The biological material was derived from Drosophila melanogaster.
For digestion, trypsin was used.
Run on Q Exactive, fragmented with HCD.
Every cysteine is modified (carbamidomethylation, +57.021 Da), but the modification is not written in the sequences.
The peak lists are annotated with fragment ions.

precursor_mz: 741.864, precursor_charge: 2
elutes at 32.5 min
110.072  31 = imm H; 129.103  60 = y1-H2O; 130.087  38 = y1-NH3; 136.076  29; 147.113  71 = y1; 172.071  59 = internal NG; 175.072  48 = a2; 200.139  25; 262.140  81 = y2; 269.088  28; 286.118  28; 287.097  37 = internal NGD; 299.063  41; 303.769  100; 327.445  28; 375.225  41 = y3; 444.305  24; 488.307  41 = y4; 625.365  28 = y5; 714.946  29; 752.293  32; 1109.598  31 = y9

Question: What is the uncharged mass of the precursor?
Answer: Mass (neutral) 1481.713 Da, computed as (m/z − 1.00728) × 2.

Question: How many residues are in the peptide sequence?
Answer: Length: 13 residues.

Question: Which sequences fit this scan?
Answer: DSNGDIQQHLIDK
Reliability: 99%

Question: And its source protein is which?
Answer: Calcium-transporting ATPase (PMCA, Q59DP9), residues 738 to 750.

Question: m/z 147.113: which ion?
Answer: That's y1 at m/z 147.113, in other words the last residue (K), charge 1+.

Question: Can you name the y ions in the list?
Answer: y1, y2, y3, y4, y5 and y9.